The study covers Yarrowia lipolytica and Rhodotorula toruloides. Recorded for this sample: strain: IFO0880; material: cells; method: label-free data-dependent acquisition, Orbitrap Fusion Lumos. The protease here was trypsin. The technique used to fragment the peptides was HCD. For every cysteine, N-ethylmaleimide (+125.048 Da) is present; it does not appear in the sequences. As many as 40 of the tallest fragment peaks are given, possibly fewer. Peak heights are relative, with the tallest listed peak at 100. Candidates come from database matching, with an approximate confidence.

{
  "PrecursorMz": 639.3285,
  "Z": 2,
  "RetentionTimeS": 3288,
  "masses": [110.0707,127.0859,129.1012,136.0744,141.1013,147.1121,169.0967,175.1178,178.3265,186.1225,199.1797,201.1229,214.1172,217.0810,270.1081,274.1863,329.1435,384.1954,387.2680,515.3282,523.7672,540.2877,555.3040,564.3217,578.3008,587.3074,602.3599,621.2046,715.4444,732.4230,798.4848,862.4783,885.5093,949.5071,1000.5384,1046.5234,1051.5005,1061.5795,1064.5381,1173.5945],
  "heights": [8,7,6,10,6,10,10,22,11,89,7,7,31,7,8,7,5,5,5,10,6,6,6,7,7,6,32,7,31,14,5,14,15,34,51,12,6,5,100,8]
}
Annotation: y1 +R = 175.1178, y2 +V = 274.1863, y3 +I = 387.2680, y4 +Q = 515.3282, y5 +S = 602.3599, y6 +L = 715.4444, y7 +M(+15.99) = 862.4783, y8 +S = 949.5071, y9 +D = 1064.5381, b2 +NV = 214.1172, b3 +D = 329.1435, y7-CH4SO = 798.4848, y8-CH4SO = 885.5093, y9-CH4SO = 1000.5384, y9-H2O = 1046.5234, y9-H2O^2 = 523.7672, a2 = 186.1225, int LS = 201.1229
Proposed peptide: NVDSM(+15.99)LSQIVR
How sure: 0.99
Mods: oxidation on M5 | Share of listed intensity explained: 74% | Cleavages seen: 9 of 10